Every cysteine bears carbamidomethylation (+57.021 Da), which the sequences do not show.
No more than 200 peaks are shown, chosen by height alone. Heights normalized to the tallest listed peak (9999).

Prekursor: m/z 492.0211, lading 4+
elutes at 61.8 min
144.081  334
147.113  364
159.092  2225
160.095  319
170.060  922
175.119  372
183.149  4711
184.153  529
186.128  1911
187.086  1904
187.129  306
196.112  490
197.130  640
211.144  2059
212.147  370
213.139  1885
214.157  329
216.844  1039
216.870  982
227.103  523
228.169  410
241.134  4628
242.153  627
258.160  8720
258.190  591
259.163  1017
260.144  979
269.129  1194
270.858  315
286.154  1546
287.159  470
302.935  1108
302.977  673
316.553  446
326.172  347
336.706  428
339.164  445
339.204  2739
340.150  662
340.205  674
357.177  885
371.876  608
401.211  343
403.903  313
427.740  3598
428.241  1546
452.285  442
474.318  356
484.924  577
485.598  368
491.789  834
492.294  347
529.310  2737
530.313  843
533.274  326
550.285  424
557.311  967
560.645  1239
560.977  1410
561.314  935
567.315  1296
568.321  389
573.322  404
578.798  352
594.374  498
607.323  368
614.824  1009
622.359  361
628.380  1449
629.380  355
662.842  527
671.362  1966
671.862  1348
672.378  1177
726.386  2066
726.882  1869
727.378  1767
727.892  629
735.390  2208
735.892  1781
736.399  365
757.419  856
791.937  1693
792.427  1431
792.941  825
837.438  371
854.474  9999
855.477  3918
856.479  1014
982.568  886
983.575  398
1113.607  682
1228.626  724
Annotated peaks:
y1+	147.113
imm(W)	159.092
imm(W) M+1	160.095
internal-PL-CO	183.149
internal-PL-CO M+1	184.153
internal-VP	197.130
internal-PL	211.144
internal-PL M+1	212.147
internal-PE	227.103
a2+	258.160
a2+ M+1	259.163
internal-MK	260.144
b2+	286.154
b2+ M+1	287.159
internal-PEV	326.172
internal-PLQ	339.204
internal-PLQ M+1	340.205
internal-QID	357.177
y9+++	371.876
y7++	427.740
y7++ M+1	428.241
internal-PLQI	452.285
y4+	529.310
y4+ M+1	530.313
y9++	557.311
y14+++	560.645
y14+++ M+1	560.977
y14+++ M+2	561.314
internal-PLQID	567.315
internal-PLQID M+1	568.321
b5-NH3+	607.323
y10++	614.824
y5+	628.380
y5+ M+1	629.380
y11-NH3++	662.842
y11++	671.362
y11++ M+1	671.862
y12-H2O++	726.386
y12-H2O++ M+1	726.882
y12-H2O++ M+2	727.378
y12++	735.390
y12++ M+1	735.892
y12++ M+2	736.399
y6+	757.419
y13++	791.937
y7-NH3+	837.438
y7+	854.474
y7+ M+1	855.477
y7+ M+2	856.479
y8+	982.568
y8+ M+1	983.575
y9+	1113.607
y10+	1228.626
Proposed peptide: WVPLQIDMKPEVPREK (confidence 0.99)
Molecular formula: C90H145N23O24S
Mass error: -0.0 ppm
Matched intensity: 72%
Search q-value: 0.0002
Organism: Homo sapiens

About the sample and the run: This sample is of Homo sapiens origin. Recorded for this sample: strain: HEK293; material: cells; extract: FLAG immunoprecipitation. Enzyme: trypsin. Mass spectrometer: Q Exactive HF. Fragmentation method: HCD.